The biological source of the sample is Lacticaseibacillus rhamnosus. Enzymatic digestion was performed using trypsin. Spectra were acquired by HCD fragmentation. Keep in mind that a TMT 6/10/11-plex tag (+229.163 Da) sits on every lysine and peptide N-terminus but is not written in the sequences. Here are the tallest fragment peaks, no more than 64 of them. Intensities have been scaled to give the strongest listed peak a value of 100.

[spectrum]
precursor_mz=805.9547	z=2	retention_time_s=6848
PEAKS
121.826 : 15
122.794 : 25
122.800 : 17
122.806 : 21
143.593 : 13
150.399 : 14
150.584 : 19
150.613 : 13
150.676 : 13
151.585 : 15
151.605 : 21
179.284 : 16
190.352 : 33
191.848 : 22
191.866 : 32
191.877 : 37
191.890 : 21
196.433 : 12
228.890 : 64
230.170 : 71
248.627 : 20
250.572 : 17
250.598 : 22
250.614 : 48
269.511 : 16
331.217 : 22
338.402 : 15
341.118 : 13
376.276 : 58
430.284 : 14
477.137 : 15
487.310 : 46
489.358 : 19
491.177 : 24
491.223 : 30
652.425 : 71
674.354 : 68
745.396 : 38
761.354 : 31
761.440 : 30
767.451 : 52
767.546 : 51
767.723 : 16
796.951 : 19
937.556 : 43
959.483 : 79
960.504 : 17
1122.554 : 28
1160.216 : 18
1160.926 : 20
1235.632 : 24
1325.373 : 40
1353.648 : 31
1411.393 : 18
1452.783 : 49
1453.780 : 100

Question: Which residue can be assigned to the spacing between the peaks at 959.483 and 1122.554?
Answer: Observed 163.071, residue mass 163.063, matched to tyrosine (Y).

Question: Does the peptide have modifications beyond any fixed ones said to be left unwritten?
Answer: Yes, this peptide carries deamidation on Q3.

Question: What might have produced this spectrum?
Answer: {"TVQ(+0.98)DAVDYIK": "95%"}

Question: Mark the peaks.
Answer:
959.483 → b7
230.170 → intact tag
652.425 → y3
674.354 → b4
376.276 → y1
767.451 → y4
937.556 → y6
745.396 → b5
1122.554 → b8
1235.632 → b9
331.217 → b1
489.358 → y2
796.951 → p-H2O²⁺
430.284 → b2

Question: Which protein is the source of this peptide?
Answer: Acyl carrier protein (acpP, A0A2A5L7A7), residues 67 to 76.

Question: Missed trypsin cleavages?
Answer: Zero missed sites.

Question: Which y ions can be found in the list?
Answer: y1, y2, y3, y4 and y6.

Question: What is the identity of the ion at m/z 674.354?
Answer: The signal at m/z 674.354 is annotated b4: the first 4 residues (TVQD), charge 1+.